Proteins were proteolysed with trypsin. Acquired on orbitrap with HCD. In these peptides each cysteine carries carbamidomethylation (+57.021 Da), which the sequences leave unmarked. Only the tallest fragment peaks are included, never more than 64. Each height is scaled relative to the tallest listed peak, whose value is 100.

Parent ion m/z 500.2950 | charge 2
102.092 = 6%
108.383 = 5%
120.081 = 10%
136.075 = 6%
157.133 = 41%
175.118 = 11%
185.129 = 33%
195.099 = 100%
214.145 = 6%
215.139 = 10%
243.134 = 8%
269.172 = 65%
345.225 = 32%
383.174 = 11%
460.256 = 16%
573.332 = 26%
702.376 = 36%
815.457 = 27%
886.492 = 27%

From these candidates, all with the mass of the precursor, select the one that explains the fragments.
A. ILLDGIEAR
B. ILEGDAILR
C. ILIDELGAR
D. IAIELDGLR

Option D. For the b and y ions, the match counts are 2 for A, 2 for B, 2 for C and 8 for D.

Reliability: 0.99
Annotation: y1 at 175.118 | y3 at 345.225 | y4 at 460.256 | y5 at 573.332 | y6 at 702.376 | y7 at 815.457 | y8 at 886.492 | b2 at 185.129 | a2 at 157.133 | int. IE-CO at 215.139 | int. IE at 243.134